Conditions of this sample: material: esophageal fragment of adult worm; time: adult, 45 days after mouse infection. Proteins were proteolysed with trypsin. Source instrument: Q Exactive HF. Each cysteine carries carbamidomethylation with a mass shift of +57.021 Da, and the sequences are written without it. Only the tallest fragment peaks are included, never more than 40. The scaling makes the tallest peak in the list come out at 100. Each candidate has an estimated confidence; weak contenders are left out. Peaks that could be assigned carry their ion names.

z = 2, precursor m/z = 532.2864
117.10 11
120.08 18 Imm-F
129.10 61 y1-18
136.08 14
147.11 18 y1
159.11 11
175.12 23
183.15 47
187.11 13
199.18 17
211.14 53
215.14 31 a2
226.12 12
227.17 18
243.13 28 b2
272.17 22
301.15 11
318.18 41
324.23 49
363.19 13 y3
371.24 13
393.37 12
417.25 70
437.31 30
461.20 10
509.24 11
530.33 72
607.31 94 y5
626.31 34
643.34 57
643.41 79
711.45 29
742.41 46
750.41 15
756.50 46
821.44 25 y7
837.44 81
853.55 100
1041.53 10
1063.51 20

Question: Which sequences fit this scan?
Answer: LETLPFTDK, almost certain

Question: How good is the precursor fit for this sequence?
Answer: Using the theoretical m/z of 532.2871, one obtains an error of -1.4 ppm.